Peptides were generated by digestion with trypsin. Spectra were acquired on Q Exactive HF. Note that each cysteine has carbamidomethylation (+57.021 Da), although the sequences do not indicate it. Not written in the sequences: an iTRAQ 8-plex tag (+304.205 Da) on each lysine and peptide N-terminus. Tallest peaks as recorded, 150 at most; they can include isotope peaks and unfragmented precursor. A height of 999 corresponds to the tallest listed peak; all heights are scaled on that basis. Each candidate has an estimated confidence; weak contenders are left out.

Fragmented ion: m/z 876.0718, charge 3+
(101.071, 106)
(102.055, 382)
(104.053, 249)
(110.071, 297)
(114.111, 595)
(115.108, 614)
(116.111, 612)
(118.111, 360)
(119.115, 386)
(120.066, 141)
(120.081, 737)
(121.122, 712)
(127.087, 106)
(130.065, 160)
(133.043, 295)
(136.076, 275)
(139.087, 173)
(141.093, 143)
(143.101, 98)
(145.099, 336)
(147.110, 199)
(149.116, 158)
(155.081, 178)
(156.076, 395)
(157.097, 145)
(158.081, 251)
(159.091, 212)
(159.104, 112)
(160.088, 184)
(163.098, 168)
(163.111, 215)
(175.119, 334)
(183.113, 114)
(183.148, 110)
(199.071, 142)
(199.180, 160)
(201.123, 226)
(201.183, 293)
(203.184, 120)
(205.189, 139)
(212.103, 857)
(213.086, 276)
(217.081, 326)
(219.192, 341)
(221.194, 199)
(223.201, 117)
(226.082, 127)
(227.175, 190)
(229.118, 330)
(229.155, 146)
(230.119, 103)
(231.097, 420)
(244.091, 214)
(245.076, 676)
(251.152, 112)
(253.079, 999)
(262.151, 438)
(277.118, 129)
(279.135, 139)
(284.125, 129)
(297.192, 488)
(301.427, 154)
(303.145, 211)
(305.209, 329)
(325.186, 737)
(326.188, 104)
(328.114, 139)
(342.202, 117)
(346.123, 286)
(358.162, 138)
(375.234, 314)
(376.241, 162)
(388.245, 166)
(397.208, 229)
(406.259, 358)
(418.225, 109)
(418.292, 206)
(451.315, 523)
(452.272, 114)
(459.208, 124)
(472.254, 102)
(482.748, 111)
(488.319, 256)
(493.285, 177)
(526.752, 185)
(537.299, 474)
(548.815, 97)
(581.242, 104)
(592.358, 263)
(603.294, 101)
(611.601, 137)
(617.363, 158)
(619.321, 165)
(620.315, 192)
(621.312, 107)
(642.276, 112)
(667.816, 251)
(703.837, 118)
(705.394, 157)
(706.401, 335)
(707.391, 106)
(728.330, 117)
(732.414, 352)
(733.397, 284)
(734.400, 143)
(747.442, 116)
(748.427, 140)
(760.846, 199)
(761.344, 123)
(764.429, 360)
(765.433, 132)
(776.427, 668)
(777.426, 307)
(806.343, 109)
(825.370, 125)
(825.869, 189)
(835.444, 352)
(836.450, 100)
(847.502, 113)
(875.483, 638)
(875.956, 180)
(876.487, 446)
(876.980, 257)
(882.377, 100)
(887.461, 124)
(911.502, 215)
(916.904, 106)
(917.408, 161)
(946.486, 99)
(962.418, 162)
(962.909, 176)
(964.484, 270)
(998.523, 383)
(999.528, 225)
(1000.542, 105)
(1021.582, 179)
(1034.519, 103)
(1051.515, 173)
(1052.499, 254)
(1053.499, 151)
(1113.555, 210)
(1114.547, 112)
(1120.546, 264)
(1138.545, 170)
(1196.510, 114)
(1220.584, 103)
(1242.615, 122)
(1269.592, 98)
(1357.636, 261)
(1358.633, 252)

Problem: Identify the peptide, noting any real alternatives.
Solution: TSVNEESSMDEDSFFELLSR 99%

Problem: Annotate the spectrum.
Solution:
| m/z | ion |
|---|---|
| 175.119 | y1 |
| 262.151 | y2 |
| 375.234 | y3 |
| 488.319 | y4 |
| 617.363 | y5 |
| 764.429 | y6 |
| 911.502 | y7 |
| 998.523 | y8 |
| 1113.555 | y9 |
| 1242.615 | y10 |
| 1357.636 | y11 |
| 406.259 | b1 |
| 493.285 | b2 |
| 592.358 | b3 |
| 706.401 | b4 |
| 835.444 | b5 |
| 964.484 | b6 |
| 1051.515 | b7 |
| 1138.545 | b8 |
| 1269.592 | b9 |
| 946.486 | b6-H2O |
| 1120.546 | b8-H2O |
| 328.114 | int. EES-H2O |
| 346.123 | int. EES |
| 102.055 | Imm-E |
| 104.053 | Imm-M |
| 114.111 | reporter |
| 115.108 | reporter |
| 116.111 | reporter |
| 118.111 | reporter |
| 119.115 | reporter |
| 121.122 | reporter |
| 376.241 | y3 iso1 |
| 765.433 | y6 iso1 |
| 836.450 | b5 iso1 |
| 999.528 | y8 iso1 |
| 1358.633 | y11 iso1 |

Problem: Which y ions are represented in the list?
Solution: y1, y2, y3, y4, y5, y6, y7, y8, y9, y10 and y11.

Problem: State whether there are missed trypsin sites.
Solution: Zero missed sites.

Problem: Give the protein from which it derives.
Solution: Uncharacterized protein (C7M84_007742, A0A3R7NFD6), residues 318 to 337.